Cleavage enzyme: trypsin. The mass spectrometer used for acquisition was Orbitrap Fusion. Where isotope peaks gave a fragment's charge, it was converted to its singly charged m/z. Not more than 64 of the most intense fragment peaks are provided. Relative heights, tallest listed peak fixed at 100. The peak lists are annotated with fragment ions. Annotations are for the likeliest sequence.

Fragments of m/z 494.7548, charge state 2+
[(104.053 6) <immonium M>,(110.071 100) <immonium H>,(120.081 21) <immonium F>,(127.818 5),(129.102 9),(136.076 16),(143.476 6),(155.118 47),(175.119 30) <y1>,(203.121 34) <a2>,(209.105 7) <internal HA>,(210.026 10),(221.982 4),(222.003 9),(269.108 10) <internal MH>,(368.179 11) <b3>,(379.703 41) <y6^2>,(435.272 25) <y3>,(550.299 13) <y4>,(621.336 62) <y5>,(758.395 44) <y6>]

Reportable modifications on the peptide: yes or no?
None.

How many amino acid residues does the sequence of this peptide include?
It has 8 residues.

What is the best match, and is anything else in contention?
VMHADFLR
Assignment confidence: near certain, 99%

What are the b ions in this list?
b3.

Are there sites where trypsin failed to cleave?
Count: 0.

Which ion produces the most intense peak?
m/z 110.071 is identified as immonium H, representing the immonium ion of histidine.

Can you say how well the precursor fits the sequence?
-1.0 ppm, based on a calculated m/z of 494.7553.